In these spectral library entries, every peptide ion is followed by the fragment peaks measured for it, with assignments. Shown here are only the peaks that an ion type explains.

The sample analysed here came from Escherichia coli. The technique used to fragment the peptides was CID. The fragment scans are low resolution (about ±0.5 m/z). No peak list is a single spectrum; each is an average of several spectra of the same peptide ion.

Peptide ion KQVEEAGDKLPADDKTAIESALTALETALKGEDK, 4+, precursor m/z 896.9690
[
[448.30, 20] (y4)
[549.90, 17] (b10++)
[689.40, 18] (y6)
[691.40, 21] (b13++ or y20-H2O+++)
[749.20, 19] (b14++)
[760.50, 17] (y7)
[830.10, 100] (y24+++)
[838.60, 14] (y16++)
[857.50, 29] (b8)
[858.40, 14] (b8 isotope)
[930.70, 15] (y18++)
[955.80, 15] (b18++)
[981.30, 37] (y19++)
[985.60, 19] (b9)
[990.50, 28] (y9)
[991.50, 34] (y29+++)
[1034.50, 19] (y30+++)
[1045.30, 27] (y20++)
[1077.40, 31] (y31+++)
[1080.60, 25] (b10-H2O)
[1081.70, 17] (b10-H2O isotope)
[1098.50, 42] (b10)
[1099.60, 29] (b10 isotope)
[1102.90, 51] (y21++)
[1109.00, 42] (b32+++)
[1110.50, 56] (y32+++)
[1153.30, 44] (y33+++)
[1174.70, 14] (y11)
[1244.10, 66] (y24++)
[1275.60, 15] (y12)
]
P(correct): 99%

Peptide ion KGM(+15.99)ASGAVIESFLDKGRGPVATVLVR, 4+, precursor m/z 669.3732
[
[602.30, 18] (b7-NH3)
[619.20, 34] (b7)
[627.00, 81] (y12++)
[718.40, 53] (b8)
[719.40, 21] (b8 isotope)
[741.00, 60] (y14++)
[814.70, 41] (y15++)
[831.50, 30] (b9)
[832.50, 19] (b9 isotope)
[849.70, 100] (y25+++)
[858.00, 73] (y16++)
[922.80, 69] (y17++)
]
P(correct): 99%